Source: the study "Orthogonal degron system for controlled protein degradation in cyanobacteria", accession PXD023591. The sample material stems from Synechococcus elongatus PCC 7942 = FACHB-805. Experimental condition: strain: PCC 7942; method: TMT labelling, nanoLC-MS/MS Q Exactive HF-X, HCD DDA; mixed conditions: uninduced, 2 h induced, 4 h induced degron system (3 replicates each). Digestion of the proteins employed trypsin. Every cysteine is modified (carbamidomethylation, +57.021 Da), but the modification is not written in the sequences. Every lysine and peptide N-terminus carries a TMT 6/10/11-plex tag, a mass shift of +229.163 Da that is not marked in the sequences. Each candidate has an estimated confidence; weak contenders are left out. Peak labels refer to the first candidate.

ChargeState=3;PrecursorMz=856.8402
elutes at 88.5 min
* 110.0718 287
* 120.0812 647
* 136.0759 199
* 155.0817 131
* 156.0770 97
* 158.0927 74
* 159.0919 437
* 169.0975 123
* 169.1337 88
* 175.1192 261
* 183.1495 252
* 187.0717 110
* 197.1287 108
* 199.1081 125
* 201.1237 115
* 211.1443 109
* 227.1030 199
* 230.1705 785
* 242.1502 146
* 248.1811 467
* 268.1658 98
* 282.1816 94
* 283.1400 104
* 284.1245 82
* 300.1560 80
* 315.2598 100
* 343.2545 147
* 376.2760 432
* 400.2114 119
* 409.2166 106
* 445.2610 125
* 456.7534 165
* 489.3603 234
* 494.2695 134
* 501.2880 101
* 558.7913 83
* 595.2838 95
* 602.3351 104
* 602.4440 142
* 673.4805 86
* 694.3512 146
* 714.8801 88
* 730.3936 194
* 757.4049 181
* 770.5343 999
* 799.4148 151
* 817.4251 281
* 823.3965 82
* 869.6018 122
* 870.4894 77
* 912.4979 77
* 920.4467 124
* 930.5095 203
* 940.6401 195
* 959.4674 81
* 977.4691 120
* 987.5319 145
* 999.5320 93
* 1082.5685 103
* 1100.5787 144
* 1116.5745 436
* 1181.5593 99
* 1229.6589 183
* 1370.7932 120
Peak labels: whole tag (230.1705), AVP internal (268.1658), PAL internal (282.1816), LGE internal (300.1560), y1 (376.2760), y2 (489.3603), b3 (501.2880), b4 (602.3351), y3 (602.4440), y4 (673.4805), b5 (730.3936), y5 (770.5343), b6-H2O (799.4148), b6 (817.4251), y6 (869.6018), b7-H2O (912.4979), b7 (930.5095), y7 (940.6401), b8 (987.5319), b9 (1116.5745), b10 (1229.6589)
What it could be: {"EAATQSLGELQATVAVPALLK": "very high"}
Elemental formula: C109[13C]8H200N26[15N]2O35 | Monoisotopic mass: 2567.4940 Da | Precursor mass error: +1.9 ppm | Share of listed intensity explained: 43% | Cleavages seen: 15 of 20 | Protein match: Phycocyanobilin lyase subunit alpha (cpcE, Q44115) | Observed mass: 2567.499 Da